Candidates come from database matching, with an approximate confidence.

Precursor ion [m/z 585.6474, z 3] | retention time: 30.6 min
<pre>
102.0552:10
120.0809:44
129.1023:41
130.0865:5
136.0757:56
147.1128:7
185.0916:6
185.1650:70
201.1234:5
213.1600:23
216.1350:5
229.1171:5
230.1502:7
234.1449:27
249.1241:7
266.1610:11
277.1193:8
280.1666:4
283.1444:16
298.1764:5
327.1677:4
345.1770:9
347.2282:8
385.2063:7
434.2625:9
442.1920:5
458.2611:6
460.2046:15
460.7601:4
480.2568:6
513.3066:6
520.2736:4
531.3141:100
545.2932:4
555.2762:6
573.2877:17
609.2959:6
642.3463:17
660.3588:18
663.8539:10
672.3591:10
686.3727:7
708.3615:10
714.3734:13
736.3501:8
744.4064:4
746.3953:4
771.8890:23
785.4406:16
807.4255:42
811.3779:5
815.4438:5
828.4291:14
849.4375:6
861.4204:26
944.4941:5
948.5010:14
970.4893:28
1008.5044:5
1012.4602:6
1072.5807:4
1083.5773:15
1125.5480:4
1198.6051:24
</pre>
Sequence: VLDTKDLYFEPSISK
Probability correct: 0.99
Modifications: none
Precursor error: +3.7 ppm
Cleavages seen: 14 of 14
Taxon: Cellulophaga lytica
Residues the ladder does not order: none
Assigned peaks:
147.1128: y(1)
234.1449: y(2)
347.2282: y(3)
434.2625: y(4)
531.3141: y(5)
266.1610: y(5)++
660.3588: y(6)
807.4255: y(7)
970.4893: y(8)
1083.5773: y(9)
1198.6051: y(10)
663.8539: y(11)++
714.3734: y(12)++
771.8890: y(13)++
828.4291: y(14)++
213.1600: b(2)
672.3591: b(6)
785.4406: b(7)
948.5010: b(8)
129.1023: y(1)-H2O
130.0865: y(1)-NH3
216.1350: y(2)-H2O
513.3066: y(5)-H2O
642.3463: y(6)-H2O
185.1650: a(2)
185.0916: int. PS
201.1234: int. SI
229.1171: int. LD
230.1502: int. TK
249.1241: int. FE-CO
277.1193: int. FE
280.1666: int. PSI-H2O
298.1764: int. PSI
327.1677: int. DTK-H2O
345.1770: int. DTK
385.2063: int. PSIS
458.2611: int. LDTK
460.2046: int. DTKD
520.2736: int. KDLY
102.0552: immonium E
120.0809: immonium F
136.0757: immonium Y

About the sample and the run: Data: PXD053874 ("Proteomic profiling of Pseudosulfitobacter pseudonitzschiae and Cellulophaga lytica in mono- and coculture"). The study covers Cellulophaga lytica and Pseudosulfitobacter pseudonitzschiae. The study examines how coculture on agar affects the proteomes of the marine bacteria Pseudosulfitobacter pseudonitzschiae SW and Cellulophaga lytica PlyA2, which interact through microbial hitchhiking. Monocultures of each strain and cocultures were grown on rich marine agar, with four biological replicate plates per condition, and analysed by label-free shotgun proteomics. Experimental condition: material: cells from agar colonies; medium: RMAR agar (1.2% agar). Protease used: trypsin. Spectra were recorded on Orbitrap Exploris 480 using HCD fragmentation.